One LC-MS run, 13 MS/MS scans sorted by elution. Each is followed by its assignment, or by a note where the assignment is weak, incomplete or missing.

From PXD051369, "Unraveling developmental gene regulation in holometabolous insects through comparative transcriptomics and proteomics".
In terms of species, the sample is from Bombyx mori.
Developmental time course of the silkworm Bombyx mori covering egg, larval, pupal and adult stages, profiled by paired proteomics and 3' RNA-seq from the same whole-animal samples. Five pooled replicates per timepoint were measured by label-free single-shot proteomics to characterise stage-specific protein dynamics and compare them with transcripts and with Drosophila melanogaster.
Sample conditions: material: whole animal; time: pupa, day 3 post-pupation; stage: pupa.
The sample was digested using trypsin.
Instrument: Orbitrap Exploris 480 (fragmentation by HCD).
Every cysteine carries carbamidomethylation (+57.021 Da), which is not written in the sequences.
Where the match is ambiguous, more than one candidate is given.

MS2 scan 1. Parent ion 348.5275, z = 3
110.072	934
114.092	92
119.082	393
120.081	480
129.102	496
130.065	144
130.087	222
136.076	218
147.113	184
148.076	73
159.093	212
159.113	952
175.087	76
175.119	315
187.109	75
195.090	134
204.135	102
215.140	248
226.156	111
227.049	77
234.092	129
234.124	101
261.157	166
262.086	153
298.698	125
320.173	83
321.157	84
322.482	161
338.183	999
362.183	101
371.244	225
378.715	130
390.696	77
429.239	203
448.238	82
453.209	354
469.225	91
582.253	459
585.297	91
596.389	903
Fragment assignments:
175.119: y1 +R
371.244: y3 +PV
596.389: y5 +PK
298.698: y5++
378.715: y6++ +C
429.239: y7++ +T
187.109: b2 +SV
159.113: a2
Possible identities: {"SVTCPKPVR": "99%"}
PTMs: only the fixed ones | Measured neutral mass: 1042.561 Da | Order not fixed by the main ion series: S1-V2, P5-K6, P7-V8

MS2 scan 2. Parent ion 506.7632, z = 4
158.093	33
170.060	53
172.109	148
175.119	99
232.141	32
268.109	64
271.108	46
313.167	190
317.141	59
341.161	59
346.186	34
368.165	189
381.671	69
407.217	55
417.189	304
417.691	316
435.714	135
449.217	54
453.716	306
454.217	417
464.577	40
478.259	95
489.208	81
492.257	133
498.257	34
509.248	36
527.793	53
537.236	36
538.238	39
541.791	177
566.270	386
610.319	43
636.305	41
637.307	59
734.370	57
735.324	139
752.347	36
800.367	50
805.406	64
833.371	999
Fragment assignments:
734.370: y7
805.406: y8 +A
435.714: b7++
492.257: b8++ +L
541.791: b9++ +V
610.319: b10++ +H
407.217: b10+++
464.577: b12+++ +AT
Possible identities: {"RREEGQNLVHATVNSGEK": "90%"}
PTMs: none | Measured neutral mass: 2023.024 Da | Order not fixed by the main ion series: R1-N7, V13-K18

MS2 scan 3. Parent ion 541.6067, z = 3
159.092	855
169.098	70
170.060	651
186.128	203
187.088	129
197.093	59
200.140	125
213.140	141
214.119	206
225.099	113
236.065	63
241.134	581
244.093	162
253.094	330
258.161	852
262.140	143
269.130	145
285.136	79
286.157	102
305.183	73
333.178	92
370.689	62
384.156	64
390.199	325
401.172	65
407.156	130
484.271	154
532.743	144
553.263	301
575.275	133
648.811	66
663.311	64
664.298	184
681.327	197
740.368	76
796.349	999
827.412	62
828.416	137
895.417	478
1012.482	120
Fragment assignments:
305.183: y3 +SAK
1012.482: y9
575.275: y10++ +H
648.811: y11++ +F
214.119: b2 +VN
200.140: y2-H2O
197.093: b2-NH3
Possible identities: {"VNLFHNNNHDLSAK": "90%"}
PTMs: none | Measured neutral mass: 1621.798 Da | Order not fixed by the main ion series: V1-N2, N6-L11, S12-K14

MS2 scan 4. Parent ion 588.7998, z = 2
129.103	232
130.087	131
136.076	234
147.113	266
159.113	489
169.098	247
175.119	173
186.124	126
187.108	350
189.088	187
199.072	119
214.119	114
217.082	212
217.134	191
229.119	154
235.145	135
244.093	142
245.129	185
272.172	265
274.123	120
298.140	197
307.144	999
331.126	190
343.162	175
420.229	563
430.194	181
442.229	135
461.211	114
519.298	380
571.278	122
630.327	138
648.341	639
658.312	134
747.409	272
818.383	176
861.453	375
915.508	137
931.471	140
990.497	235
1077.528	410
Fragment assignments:
147.113: y1 +K
307.144: y2 +C
420.229: y3 +I
519.298: y4 +V
648.341: y5 +E
747.409: y6 +V
861.453: y7 +N
990.497: y8 +E
1077.528: y9 +S
187.108: b2 +VS
430.194: b4 +EN
658.312: b6 +VE
129.103: y1-H2O
130.087: y1-NH3
630.327: y5-H2O
169.098: b2-H2O
298.140: b3-H2O
159.113: a2
186.124: int NV-CO
189.088: int SE-CO
199.072: int SE-H2O
214.119: int NV
217.082: int SE
229.119: int VE
244.093: int EN
274.123: int IC
331.126: int SEN
343.162: int ENV
442.229: int NVEV
Possible identities: {"VSENVEVICK": "99%"}
PTMs: only the fixed ones | Measured neutral mass: 1175.585 Da | Order not fixed by the main ion series: none

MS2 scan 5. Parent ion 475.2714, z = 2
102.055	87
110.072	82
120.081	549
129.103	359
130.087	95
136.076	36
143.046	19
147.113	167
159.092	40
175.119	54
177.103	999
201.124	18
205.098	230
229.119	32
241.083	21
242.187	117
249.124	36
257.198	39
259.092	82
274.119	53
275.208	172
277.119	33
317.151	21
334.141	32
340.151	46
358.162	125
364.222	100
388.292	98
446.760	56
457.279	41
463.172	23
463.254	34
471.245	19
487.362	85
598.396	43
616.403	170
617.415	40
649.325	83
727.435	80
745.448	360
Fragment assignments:
147.113: y1 +K
275.208: y2 +K
388.292: y3 +L
487.362: y4 +V
616.403: y5 +E
745.448: y6 +E
446.760: y7++ +F
205.098: b2 +GF
334.141: b3 +E
129.103: y1-H2O
130.087: y1-NH3
257.198: y2-H2O
598.396: y5-H2O
727.435: y6-H2O
364.222: y6-H2O++
177.103: a2
201.124: int EV-CO
229.119: int EV
241.083: int EE-H2O
242.187: int LK
249.124: int FE-CO
259.092: int EE
277.119: int FE
340.151: int EEV-H2O
358.162: int EEV
471.245: int EEVL
102.055: Imm-E
120.081: Imm-F
Possible identities: {"GFEEVLKK": "99%"}
PTMs: none | Measured neutral mass: 948.528 Da | Order not fixed by the main ion series: none

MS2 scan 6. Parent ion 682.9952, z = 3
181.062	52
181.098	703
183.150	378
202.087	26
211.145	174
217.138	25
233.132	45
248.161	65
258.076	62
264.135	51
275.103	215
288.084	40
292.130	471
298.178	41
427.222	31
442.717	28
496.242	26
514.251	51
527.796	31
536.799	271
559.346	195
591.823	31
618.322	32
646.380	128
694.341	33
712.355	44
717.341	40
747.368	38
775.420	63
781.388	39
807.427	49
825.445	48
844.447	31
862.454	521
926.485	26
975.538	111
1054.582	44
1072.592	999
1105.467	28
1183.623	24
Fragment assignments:
618.322: y6
747.368: y7 +E
442.717: y8++ +H
717.341: y13++
781.388: y14++ +K
288.084: b3 +DGD
Possible identities: {"DGDVVKGEYSLHEADGSIR": "90%"}
PTMs: none | Measured neutral mass: 2045.964 Da | Order not fixed by the main ion series: D1-D3, G7-L11, A14-R19

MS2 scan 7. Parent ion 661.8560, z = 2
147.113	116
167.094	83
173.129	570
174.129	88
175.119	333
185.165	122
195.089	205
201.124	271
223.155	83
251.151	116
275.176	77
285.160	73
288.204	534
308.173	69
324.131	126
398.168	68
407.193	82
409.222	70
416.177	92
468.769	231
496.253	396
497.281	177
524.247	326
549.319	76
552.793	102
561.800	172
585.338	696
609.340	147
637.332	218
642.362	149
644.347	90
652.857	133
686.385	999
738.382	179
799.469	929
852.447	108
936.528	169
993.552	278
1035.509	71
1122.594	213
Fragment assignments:
175.119: y1 +R
288.204: y2 +I
585.338: y5 +PAE
686.385: y6 +T
799.469: y7 +L
936.528: y8 +H
468.769: y8++
993.552: y9 +G
497.281: y9++
1122.594: y10 +E
561.800: y10++
201.124: b2 +SL
524.247: b5 +EGH
637.332: b6 +L
738.382: b7 +T
1035.509: b10 +PAE
552.793: y10-H2O++
609.340: y11-H2O++
173.129: a2
496.253: a5
652.857: precursor-H2O++
167.094: int GH-CO
195.089: int GH
223.155: int HL-CO
251.151: int HL
308.173: int GHL
324.131: int EGH
409.222: int GHLT
Possible identities: {"SLEGHLTPAEIR": "99%"}
PTMs: none | Measured neutral mass: 1321.697 Da | Order not fixed by the main ion series: S1-L2, P8-E10

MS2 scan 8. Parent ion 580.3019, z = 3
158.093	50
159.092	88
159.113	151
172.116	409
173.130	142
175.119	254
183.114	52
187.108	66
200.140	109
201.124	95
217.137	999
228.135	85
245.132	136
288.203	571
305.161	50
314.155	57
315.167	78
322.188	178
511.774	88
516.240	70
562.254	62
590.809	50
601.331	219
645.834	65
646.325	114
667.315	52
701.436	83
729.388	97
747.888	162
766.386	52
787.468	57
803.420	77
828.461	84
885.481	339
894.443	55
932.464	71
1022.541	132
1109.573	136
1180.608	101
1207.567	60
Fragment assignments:
175.119: y1 +R
288.203: y2 +L
601.331: y5 +PTD
729.388: y6 +Q
828.461: y7 +V
885.481: y8 +G
1022.541: y9 +H
511.774: y9++
1109.573: y10 +S
1180.608: y11 +A
590.809: y11++
747.888: y14++ +SVQ
245.132: b2 +MI
158.093: y1-NH3
645.834: y12-H2O++
646.325: y12-NH3++
314.155: b3-H2O
217.137: a2
159.113: int SV-CO
173.130: int IS-CO
183.114: int IS-H2O
187.108: int SV
200.140: int VQ-CO
201.124: int IS
228.135: int VQ
315.167: int SVQ
Possible identities: {"MISVQASHGVQPTDLR": "99%"}
PTMs: none | Measured neutral mass: 1737.884 Da | Order not fixed by the main ion series: M1-I2, S3-Q5, P12-D14

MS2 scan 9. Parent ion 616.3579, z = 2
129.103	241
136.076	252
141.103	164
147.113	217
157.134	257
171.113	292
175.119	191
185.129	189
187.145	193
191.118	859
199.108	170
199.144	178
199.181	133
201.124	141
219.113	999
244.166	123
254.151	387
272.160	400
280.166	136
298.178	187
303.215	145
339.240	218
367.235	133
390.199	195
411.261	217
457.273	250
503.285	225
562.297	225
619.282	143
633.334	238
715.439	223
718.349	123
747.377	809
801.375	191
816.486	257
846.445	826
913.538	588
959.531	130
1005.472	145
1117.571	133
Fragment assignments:
147.113: y1 +K
185.129: b2 +AI
129.103: y1-H2O
619.282: y5-H2O
846.445: y7-NH3
157.134: a2
Possible identities: {"AILALLQNTM(ox)K": "60%"}
Measured neutral mass: 1230.701 Da

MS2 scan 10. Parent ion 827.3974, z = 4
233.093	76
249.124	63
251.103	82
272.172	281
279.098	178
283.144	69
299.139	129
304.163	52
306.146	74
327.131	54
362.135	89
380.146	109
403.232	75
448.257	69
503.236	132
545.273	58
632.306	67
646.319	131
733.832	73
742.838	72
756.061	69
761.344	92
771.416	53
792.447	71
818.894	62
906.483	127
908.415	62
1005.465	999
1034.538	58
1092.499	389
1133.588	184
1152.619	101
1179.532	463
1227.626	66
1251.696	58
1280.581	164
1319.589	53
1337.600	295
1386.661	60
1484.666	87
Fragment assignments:
272.172: y2 +PR
792.447: y7
906.483: y8 +N
1152.619: y10 +FV
1251.696: y11 +V
1034.538: y17++
1133.588: y19++ +PT
756.061: y19+++
1227.626: y21++ +ST
279.098: b2 +YD
380.146: b3 +T
362.135: b3-H2O
251.103: a2
306.146: int GFT
Possible identities: {"YDTFYYSTPTWENHHLVFVNSGFTKPR": "90%"}
PTMs: none | Measured neutral mass: 3305.560 Da | Order not fixed by the main ion series: Y1-D2, F4-Y6, S7-T8, P9-T10, W11-L16, F18-V19, S21-K25, P26-R27
Likely also present: GIFGTSSPFDQDVER [z=2] - y2 304.163, y3 403.232, y5 646.319, y6 761.344, y7 908.415, y8 1005.465, y9 1092.499, y10 1179.532, y11 1280.581, y12 1337.600, y13 1484.666

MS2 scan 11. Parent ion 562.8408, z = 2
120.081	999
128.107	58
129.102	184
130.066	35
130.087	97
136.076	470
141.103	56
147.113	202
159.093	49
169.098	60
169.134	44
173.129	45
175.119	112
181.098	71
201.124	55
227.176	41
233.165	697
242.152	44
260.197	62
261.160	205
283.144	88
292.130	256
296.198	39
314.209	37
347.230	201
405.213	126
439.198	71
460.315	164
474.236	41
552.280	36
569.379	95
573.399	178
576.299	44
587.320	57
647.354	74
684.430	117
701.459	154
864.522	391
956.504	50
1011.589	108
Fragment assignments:
147.113: y1 +K
260.197: y2 +I
347.230: y3 +S
460.315: y4 +L
573.399: y5 +I
701.459: y6 +Q
864.522: y7 +Y
1011.589: y8 +F
261.160: b2 +LF
552.280: b4 +YQ
129.102: y1-H2O
130.087: y1-NH3
684.430: y6-NH3
647.354: b5-H2O
233.165: a2
173.129: int LS-CO
201.124: int LS
227.176: int IL
242.152: int QI
292.130: int YQ
296.198: int ILS-H2O
314.209: int ILS
405.213: int YQI
439.198: int FYQ
120.081: Imm-F
136.076: Imm-Y
Possible identities: {"LFYQILSIK": "99%"}
PTMs: none | Measured neutral mass: 1123.667 Da | Order not fixed by the main ion series: none

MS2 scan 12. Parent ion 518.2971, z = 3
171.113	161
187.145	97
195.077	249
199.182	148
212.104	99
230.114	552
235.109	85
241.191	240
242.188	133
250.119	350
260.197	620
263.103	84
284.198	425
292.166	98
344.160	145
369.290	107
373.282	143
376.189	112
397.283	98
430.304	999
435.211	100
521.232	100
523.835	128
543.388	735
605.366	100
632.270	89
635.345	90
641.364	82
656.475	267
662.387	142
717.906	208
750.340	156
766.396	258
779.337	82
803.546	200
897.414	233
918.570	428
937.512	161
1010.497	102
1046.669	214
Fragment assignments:
260.197: y2 +LK
373.282: y3 +L
187.145: y3++
430.304: y4 +G
543.388: y5 +I
656.475: y6 +L
803.546: y7 +F
918.570: y8 +D
1046.669: y9 +K
523.835: y9++
605.366: y10++ +Y
662.387: y11++ +N
230.114: b2 +TQ
344.160: b3 +N
750.340: b6 +YKD
897.414: b7 +F
1010.497: b8 +L
242.188: y2-H2O
717.906: y12-NH3++
212.104: b2-H2O
171.113: int IG
235.109: int DF-CO
263.103: int DF
284.198: int LIG
292.166: int YK
376.189: int DFL
397.283: int LIGL
Possible identities: {"TQNYKDFLIGLLK": "99%"}
PTMs: none | Measured neutral mass: 1551.869 Da | Order not fixed by the main ion series: T1-Q2, L12-K13

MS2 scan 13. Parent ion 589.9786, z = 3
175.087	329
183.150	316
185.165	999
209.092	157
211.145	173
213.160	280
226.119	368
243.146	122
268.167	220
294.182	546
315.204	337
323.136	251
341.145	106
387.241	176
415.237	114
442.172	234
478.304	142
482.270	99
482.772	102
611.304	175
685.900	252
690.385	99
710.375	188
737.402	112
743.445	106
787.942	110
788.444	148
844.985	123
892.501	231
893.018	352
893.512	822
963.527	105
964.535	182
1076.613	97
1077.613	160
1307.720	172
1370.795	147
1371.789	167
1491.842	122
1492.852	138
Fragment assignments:
611.304: y5
710.375: y6 +V
213.160: b2 +VL
185.165: a2
Possible identities: {"VLVAANFDEVVFDTTK": "60%"}
Measured neutral mass: 1766.914 Da